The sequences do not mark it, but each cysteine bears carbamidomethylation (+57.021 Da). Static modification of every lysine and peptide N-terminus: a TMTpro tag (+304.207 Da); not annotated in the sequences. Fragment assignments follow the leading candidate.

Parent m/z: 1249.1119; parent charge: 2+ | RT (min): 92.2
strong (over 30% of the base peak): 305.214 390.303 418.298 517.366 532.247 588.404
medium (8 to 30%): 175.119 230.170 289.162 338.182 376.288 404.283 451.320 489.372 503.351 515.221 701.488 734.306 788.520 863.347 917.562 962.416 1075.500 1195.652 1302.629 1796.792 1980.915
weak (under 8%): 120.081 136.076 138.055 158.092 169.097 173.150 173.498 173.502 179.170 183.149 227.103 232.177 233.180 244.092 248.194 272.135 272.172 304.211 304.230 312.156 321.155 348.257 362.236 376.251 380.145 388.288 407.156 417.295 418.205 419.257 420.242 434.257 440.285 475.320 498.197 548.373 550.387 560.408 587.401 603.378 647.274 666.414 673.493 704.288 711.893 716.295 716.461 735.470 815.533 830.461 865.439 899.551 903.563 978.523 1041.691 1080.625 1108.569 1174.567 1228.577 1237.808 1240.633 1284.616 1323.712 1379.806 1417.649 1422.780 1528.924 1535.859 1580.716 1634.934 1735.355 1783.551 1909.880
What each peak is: y1 at 175.12, y2 at 338.18, y7 at 865.44, y8 at 978.52, b1 at 404.28, b2 at 503.35, b3 at 666.41, b8 at 1228.58, y1-17 at 158.09, y2-17 at 321.16, a1 at 376.29, imm. Y at 136.08, intact tag at 305.21
Possible sequences:
  VVYTCDEGYQLLGEIDYR (high)
Theoretical neutral mass: 2496.2167 Da; Precursor mass error: -3.0 ppm; Share of listed intensity explained: 16%; Bond coverage: 8 of 17; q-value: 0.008; Measured neutral mass: 2496.209 Da

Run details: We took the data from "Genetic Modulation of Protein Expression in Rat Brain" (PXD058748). The sample material stems from Rattus norvegicus. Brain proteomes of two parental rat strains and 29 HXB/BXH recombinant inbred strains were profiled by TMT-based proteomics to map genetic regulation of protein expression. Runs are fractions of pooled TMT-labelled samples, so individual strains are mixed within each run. Sample details: material: whole brain. Protease for the digest: trypsin. Which instrument and fragmentation? Orbitrap Fusion and HCD.